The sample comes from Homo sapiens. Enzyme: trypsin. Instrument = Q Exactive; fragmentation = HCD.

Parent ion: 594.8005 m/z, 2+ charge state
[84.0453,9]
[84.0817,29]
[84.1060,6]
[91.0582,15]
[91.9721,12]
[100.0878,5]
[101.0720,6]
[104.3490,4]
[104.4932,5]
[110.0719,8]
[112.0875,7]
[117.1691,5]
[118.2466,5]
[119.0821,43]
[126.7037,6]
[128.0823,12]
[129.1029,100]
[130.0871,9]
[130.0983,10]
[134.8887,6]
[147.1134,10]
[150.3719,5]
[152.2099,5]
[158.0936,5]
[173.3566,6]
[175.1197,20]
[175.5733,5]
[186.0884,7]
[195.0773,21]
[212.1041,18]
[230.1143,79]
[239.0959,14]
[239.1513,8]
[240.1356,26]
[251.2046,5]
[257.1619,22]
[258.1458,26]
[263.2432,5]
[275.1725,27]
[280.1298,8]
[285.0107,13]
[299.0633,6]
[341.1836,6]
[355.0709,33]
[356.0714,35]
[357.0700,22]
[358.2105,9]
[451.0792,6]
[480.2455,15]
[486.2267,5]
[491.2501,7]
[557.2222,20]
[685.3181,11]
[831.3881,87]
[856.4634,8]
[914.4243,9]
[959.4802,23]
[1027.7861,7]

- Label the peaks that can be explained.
  147.1134: y1 +K
275.1725: y2 +Q
491.2501: y4 +TD
831.3881: y7 +PNE
959.4802: y8 +K
480.2455: y8^2
230.1143: b2 +TQ
358.2105: b3 +K
914.4243: b8
129.1029: y1-H2O
130.0871: y1-NH3
257.1619: y2-H2O
258.1458: y2-NH3
212.1041: b2-H2O
341.1836: b3-NH3
557.2222: int PNETD
84.0453: immonium E-H2O
84.0817: immonium K-NH3
101.0720: immonium Q

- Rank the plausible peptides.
  1. TQKPNETDQK | 0.99

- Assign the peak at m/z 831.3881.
  The peak at m/z 831.3881 belongs to y7, i.e. the last 7 residues (PNETDQK), charge 1+.

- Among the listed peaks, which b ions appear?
  b2, b3 and b8.

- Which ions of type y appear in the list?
  y1, y2, y4, y7 and y8.